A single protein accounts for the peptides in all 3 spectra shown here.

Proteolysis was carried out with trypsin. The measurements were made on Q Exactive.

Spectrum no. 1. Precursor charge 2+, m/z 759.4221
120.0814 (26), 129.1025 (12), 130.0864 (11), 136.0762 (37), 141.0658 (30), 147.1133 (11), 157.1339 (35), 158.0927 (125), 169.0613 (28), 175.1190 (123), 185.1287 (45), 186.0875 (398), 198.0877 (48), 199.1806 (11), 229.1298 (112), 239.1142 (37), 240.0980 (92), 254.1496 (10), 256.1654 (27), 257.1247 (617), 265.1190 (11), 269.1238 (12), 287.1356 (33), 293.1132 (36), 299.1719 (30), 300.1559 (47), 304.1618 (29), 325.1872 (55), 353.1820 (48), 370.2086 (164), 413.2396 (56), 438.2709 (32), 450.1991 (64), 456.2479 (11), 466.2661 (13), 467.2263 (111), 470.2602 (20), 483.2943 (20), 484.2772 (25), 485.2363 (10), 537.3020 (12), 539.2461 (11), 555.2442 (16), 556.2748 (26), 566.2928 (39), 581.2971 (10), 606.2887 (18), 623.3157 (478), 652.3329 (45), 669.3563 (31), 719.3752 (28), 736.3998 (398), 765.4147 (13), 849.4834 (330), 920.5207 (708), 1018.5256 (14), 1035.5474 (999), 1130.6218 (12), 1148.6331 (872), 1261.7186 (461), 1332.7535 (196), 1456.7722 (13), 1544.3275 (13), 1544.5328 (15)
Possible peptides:
1) NAALLDALIGVYER (prob. 99%)
Annotation: 136.0762 = Y immonium; 157.1339 = internal-AL-CO; 158.0927 = a2+; 169.0613 = b2-NH3+; 175.1190 = y1+; 185.1287 = internal-AL; 186.0875 = b2+; 229.1298 = a3+; 239.1142 = b3-H2O+; 240.0980 = b3-NH3+; 256.1654 = internal-AAL; 257.1247 = b3+; 265.1190 = internal-YE-CO; 287.1356 = y2-NH3+; 293.1132 = internal-YE; 300.1559 = internal-LDA; 304.1618 = y2+; 353.1820 = b4-NH3+; 370.2086 = b4+; 413.2396 = internal-ALLD; 450.1991 = y3-NH3+; 466.2661 = b5-NH3+; 467.2263 = y3+; 483.2943 = b5+; 566.2928 = y4+; 581.2971 = b6-NH3+; 606.2887 = y5-NH3+; 623.3157 = y5+; 652.3329 = b7-NH3+; 669.3563 = b7+; 719.3752 = y6-NH3+; 736.3998 = y6+; 765.4147 = b8-NH3+; 849.4834 = y7+; 920.5207 = y8+; 1018.5256 = y9-NH3+; 1035.5474 = y9+; 1130.6218 = y10-H2O+; 1148.6331 = y10+; 1261.7186 = y11+; 1332.7535 = y12+

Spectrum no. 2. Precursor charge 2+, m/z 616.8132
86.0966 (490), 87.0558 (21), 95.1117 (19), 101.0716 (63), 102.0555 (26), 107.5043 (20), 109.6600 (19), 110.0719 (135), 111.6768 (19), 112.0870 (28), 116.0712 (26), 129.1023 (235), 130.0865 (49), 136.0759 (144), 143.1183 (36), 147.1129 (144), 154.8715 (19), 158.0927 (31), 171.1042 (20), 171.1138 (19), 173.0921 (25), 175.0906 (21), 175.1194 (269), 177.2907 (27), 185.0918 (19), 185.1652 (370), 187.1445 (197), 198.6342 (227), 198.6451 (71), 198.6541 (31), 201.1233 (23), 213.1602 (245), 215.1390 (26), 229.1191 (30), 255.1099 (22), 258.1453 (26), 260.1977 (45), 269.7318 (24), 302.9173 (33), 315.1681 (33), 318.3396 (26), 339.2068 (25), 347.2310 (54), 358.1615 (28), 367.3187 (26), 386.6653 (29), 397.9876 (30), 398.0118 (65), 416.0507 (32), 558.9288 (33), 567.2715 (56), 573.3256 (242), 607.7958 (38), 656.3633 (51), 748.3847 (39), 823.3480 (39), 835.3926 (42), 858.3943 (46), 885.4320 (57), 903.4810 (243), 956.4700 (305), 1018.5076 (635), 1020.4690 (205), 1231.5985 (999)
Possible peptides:
1) VLANDM[Oxidation]PESLK (prob. 99%)
Annotation: 86.0966 = L/I immonium; 87.0558 = N immonium; 102.0555 = E immonium; 129.1023 = y1-H2O+; 130.0865 = y1-NH3+; 147.1129 = y1+; 185.1652 = a2+; 213.1602 = b2+; 260.1977 = y2+; 347.2310 = y3+; 573.3256 = y5+; 656.3633 = y6-CH4SO+; 835.3926 = y7+; 885.4320 = y8-CH4SO+; 956.4700 = y9-CH4SO+; 1020.4690 = y9+

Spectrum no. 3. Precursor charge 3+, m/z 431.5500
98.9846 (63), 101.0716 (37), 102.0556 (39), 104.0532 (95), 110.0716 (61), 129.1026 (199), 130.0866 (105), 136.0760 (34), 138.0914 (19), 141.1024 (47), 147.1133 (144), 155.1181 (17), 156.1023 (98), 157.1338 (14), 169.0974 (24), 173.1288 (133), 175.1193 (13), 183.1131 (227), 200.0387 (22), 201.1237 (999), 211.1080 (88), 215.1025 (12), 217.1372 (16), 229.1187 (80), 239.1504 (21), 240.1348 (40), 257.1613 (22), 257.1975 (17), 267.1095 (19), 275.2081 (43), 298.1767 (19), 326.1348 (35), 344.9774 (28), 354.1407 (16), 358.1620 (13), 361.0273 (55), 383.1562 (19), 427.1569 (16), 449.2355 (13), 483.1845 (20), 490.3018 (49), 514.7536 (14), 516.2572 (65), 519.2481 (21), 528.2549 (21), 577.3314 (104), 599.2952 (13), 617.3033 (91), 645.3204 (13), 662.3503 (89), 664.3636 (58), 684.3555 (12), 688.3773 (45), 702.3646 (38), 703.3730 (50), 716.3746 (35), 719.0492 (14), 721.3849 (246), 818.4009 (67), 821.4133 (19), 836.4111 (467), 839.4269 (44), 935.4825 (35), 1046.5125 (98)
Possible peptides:
1) DIEVDGSSSQKK (prob. 99%)
Annotation: 101.0716 = Q immonium; 102.0556 = E immonium; 129.1026 = y1-H2O+; 130.0866 = y1-NH3+; 147.1133 = y1+; 201.1237 = a2+; 211.1080 = b2-H2O+; 215.1025 = internal-VD; 229.1187 = b2+; 257.1613 = internal-QK; 257.1975 = y2-H2O+; 275.2081 = y2+; 358.1620 = b3+; 490.3018 = y4+; 577.3314 = y5+; 664.3636 = y6+; 703.3730 = y7-H2O+; 721.3849 = y7+; 818.4009 = y8-H2O+; 836.4111 = y8+; 935.4825 = y9+; 1046.5125 = y10-H2O+

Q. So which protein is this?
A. Glucose-6-phosphate isomerase (pgi, A0A0B7H033, Treponema phagedenis).

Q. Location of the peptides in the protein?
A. NAALLDALIGVYER (311-324), DIEVDGSSSQKK (413-424), VLANDMPESLK (506-516).

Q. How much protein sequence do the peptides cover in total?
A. 37 of 525 residues (7%).